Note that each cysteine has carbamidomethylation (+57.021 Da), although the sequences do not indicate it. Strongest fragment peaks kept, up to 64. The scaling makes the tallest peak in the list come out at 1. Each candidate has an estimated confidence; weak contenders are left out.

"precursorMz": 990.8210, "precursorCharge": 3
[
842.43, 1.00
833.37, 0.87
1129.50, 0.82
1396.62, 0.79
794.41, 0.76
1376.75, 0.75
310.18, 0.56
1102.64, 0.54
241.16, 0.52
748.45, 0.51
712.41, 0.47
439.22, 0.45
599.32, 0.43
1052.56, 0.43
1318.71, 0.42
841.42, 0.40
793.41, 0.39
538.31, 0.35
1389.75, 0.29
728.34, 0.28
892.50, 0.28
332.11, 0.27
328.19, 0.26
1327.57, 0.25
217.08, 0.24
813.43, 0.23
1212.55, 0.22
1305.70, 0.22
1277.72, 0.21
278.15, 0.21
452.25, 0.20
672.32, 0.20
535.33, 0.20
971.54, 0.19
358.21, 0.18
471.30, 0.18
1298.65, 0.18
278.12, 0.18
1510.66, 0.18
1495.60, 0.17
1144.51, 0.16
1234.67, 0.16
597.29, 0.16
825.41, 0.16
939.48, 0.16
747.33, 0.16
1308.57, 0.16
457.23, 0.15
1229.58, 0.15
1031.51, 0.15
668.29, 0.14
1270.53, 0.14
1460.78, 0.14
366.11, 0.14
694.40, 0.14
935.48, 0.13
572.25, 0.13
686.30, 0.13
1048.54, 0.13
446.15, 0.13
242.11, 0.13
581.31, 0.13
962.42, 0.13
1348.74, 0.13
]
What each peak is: y2+ +MK (278.15) | y4+ +FI (538.31) | y6+ +PI (748.45) | y8+ +GS (892.50) | y10+ +IP (1102.64) | y12+ +SE (1318.71) | y13+ +A (1389.75) | y14+ +A (1460.78) | b2+ +[Formyl]-VL (241.16) | b3+ +S (328.19) | b4+ +E (457.23) | b5+ +D (572.25) | b6+ +N (686.30) | b7+ +F (833.37) | b8+ +E (962.42) | b13+ (1510.66) | y9-H2O+ (971.54) | b3-H2O+ (310.18) | b4-H2O+ (439.22) | b6-H2O+ (668.29) | b10-H2O+ (1144.51) | b11-NH3+ (1308.57) | int(PGS) (242.11) | int(SED) (332.11) | int(PIF) (358.21) | int(SEDN) (446.15) | int(PGSPI) (452.25) | int(PIFI) (471.30) | int(PGSPIF) (599.32)
Sequence: [Formyl]-VLSEDNFESLYNAAASEIPGSPIFIMK
Conf.: probable
Could also be: n/a
Modifications: formylation on the N-terminus; Elemental formula: C134H204N30O44S; Calculated mass: 2969.4368 Da; Error: +1.5 ppm; Precursor neutral mass: 2969.441 Da; Stretches of unproven order: V1-L2, S9-A13, S16-E17, I18-P19, G20-S21, P22-I23, F24-I25, M26-K27

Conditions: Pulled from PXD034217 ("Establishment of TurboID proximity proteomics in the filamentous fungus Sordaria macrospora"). The sample is from Sordaria macrospora. The study establishes TurboID-based proximity labeling (BioID) in the filamentous fungus Sordaria macrospora, using the STRIPAK complex interactor SCI1 as bait. Four biological replicates of a deletion strain complemented with SCI1-TurboID and four of a control strain expressing free TurboID were biotin-boosted, and biotinylated proteins were affinity-enriched and quantified label-free. Sample details: material: mycelium; medium: Sordaria Westergaard's medium with 50 nM biotin and 40 mg/L arginine; time: 4 days growth; treatment: biotin boost 10 µM, 30 min; extract: biotin affinity purification (Strep-Tactin). Digestion enzyme: trypsin. Mass spectrometer used: Q Exactive HF. Where isotope peaks gave a fragment's charge, it was converted to its singly charged m/z.